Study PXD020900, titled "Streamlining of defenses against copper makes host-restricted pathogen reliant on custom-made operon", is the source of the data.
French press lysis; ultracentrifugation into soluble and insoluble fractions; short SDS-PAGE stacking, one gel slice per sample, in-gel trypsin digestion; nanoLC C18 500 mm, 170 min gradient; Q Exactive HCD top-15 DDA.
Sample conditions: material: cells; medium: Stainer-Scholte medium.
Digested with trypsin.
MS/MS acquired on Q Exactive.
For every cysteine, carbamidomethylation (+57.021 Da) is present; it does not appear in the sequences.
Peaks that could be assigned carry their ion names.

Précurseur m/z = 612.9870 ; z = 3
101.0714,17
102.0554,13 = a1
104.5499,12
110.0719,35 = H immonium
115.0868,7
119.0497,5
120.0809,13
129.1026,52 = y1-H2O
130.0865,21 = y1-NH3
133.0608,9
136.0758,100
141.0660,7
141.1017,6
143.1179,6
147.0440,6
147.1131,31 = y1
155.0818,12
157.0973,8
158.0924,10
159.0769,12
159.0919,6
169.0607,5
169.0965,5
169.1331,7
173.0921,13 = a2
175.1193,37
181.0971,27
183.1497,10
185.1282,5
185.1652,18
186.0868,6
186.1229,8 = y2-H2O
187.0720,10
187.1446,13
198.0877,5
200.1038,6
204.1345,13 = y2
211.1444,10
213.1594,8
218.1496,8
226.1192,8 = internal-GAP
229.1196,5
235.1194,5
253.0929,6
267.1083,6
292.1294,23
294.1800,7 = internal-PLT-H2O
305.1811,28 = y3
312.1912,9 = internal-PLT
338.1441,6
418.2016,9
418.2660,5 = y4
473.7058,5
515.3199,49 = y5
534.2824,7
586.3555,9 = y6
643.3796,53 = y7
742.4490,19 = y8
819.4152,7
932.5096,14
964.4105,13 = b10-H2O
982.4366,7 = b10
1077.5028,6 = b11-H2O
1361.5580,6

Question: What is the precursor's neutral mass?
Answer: 1835.939 Da = 3 × (m/z − 1.00728).

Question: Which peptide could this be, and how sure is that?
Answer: EAKDHGEGGTLVGAPLTGK (secure, 99%)

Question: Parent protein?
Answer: Orotate phosphoribosyltransferase (pyrE, Q7WEU9), residues 107 to 125.

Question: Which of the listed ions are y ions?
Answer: y1, y2, y3, y4, y5, y6, y7 and y8.